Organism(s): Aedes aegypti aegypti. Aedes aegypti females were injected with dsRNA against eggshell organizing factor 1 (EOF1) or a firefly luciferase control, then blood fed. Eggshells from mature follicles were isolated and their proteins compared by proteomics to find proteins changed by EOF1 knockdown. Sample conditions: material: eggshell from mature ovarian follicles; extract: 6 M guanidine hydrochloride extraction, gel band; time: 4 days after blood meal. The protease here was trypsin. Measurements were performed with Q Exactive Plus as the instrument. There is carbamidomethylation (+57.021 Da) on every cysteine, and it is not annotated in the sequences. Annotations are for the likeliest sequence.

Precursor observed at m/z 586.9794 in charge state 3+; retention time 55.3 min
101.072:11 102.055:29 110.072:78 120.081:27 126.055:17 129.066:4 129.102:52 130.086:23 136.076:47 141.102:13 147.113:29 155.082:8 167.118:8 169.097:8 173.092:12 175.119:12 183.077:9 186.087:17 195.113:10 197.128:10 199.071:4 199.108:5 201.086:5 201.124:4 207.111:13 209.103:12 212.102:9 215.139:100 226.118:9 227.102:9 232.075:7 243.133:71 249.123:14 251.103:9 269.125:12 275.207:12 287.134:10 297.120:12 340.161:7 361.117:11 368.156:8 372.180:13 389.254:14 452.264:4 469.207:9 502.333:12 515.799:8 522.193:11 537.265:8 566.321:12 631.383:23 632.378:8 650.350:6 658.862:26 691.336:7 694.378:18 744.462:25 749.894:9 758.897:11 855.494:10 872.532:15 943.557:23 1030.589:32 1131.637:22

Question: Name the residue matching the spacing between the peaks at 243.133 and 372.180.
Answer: The match is glutamate (E): gap 129.047, residue mass 129.043.

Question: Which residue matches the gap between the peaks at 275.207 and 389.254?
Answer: They sit 114.047 apart, and that matches asparagine (N) (residue mass 114.043).

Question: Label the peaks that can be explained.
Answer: Imm-Q = 101.07 | Imm-E = 102.06 | int AG = 129.07 | y1-H2O = 129.10 | y1-NH3 = 130.09 | y1 = 147.11 | int AT-H2O = 155.08 | int AT = 173.09 | int EA-H2O = 183.08 | int AGG = 186.09 | int EA = 201.09 | a2 = 215.14 | b2 = 243.13 | int SAQ-H2O = 269.13 | y2 = 275.21 | int SAQ = 287.13 | b3 = 372.18 | y3 = 389.25 | y4 = 502.33 | y9++ = 515.80 | y10++ = 566.32 | y5 = 631.38 | y13-NH3++ = 650.35 | y13++ = 658.86 | y14++ = 694.38 | y6 = 744.46 | y15-H2O++ = 749.89 | y15++ = 758.90 | y7-NH3 = 855.49 | y8 = 943.56 | y9 = 1030.59 | y10 = 1131.64

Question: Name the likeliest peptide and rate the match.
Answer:
#1 LEEAGGATSAQIELNKK (0.99)

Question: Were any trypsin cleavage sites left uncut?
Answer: Missed sites: 1, after K16.

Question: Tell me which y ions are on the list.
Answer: y1, y2, y3, y4, y5, y6, y8, y9, y10, y13, y14 and y15.